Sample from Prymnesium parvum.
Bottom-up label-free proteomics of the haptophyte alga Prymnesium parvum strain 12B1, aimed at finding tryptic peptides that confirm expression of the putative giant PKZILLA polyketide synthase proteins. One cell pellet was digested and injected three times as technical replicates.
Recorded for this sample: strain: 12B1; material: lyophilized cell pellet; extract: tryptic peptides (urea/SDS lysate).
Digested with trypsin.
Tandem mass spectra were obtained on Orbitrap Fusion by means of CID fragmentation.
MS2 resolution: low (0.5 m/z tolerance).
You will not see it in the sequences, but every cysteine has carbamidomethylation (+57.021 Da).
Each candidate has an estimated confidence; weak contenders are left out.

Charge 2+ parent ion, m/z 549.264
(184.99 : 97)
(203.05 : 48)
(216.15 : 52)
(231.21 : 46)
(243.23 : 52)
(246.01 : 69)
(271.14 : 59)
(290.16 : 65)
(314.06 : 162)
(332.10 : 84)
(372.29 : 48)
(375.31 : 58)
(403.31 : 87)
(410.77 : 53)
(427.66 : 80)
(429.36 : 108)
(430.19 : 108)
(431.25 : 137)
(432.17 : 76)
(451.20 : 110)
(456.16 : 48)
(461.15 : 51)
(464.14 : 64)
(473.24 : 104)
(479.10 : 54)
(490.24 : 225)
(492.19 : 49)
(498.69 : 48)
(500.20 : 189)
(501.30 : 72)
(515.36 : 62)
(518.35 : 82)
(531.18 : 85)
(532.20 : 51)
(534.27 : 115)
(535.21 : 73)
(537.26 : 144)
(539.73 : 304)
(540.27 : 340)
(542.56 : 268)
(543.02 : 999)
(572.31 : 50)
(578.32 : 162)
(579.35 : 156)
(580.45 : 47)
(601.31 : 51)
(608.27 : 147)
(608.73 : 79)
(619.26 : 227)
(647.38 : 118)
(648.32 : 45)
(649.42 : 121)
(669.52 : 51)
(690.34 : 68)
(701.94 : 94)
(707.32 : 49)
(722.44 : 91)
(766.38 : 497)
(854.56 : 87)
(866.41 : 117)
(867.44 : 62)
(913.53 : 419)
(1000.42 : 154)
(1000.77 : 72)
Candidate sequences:
  PSFFESLDR, very strong
Modifications: none; Bonds covered: 7 of 8; Species: Prymnesium parvum; Stretches of unproven order: D8-R9
Ions assigned: 290.16 [y2+], 403.31 [y3+], 490.24 [y4+], 619.26 [y5+], 766.38 [y6+], 913.53 [y7+], 1000.42 [y8+], 184.99 [b2+], 332.10 [b3+], 479.10 [b4+], 608.27 [b5+], 473.24 [y4-NH3+], 601.31 [y5-H2O+], 314.06 [b3-H2O+], 461.15 [b4-H2O+], 451.20 [a4+], 540.27 [parent-H2O++]